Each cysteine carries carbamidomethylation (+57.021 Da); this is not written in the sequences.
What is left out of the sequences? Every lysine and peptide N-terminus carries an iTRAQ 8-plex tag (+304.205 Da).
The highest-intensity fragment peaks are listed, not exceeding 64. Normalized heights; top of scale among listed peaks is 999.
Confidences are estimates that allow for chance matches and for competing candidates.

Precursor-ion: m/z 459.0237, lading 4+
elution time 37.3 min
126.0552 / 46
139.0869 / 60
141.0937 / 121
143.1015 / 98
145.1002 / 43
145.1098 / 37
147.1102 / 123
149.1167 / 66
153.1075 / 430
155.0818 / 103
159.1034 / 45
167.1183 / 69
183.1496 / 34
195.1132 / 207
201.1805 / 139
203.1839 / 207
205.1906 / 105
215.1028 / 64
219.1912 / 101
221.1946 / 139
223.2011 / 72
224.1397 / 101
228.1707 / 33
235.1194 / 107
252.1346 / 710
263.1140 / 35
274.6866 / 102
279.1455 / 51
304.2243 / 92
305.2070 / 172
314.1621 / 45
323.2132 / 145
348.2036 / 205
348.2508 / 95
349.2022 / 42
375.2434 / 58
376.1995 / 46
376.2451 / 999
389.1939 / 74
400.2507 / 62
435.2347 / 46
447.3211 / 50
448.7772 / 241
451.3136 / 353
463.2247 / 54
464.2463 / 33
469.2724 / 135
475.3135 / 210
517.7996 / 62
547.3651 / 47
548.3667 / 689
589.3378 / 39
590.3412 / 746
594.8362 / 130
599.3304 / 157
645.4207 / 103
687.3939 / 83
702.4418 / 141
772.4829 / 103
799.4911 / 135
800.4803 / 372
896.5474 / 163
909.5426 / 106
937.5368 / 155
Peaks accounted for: b1 at 376.2451, b3 at 590.3412, int. PPG at 252.1346, y2 at 548.3667, b5 at 800.4803, y1 at 451.3136, y6++ at 448.7772, b2 at 475.3135, int. PP at 195.1132, int. PLH at 348.2036, y6 at 896.5474, int. PLHPPG at 599.3304, b6 at 937.5368, y3++ at 323.2132, y4 at 702.4418, y5 at 799.4911, b6++ at 469.2724, b9++ at 594.8362, int. HP at 235.1194, a6 at 909.5426, int. PG at 155.0818, y3 at 645.4207, a5 at 772.4829, y2++ at 274.6866, a1 at 348.2508, b4 at 687.3939, int. HPPG at 389.1939, int. PP-CO at 167.1183, int. VD at 215.1028, b7++ at 517.7996, y5++ at 400.2507, int. DPLH at 463.2247, a2 at 447.3211
Proposed sequence: AVDPLHPPGPPK, probability 99%
Modified residues: only the fixed ones
Molecular formula: C71[13C]14H137N21[15N]2O21
Monoisotopic mass: 1832.0770 Da
Backbone bonds with an ion: 11 of 11
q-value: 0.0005
Neutral mass: 1832.066 Da
Stretches of unproven order: none

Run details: Source species: Sus scrofa domesticus. The sample: run type: fraction series; strain: Duroc x Landrace x Large White crossbred; material: longissimus dorsi skeletal muscle; multiplexed diets: control (1.31% lysine), lysine deficiency (0.83% lysine), lysine rescue, pooled reference; fraction: 14. The proteins were cleaved with trypsin. The measurements used Orbitrap Fusion as the mass spectrometer and HCD for fragmentation.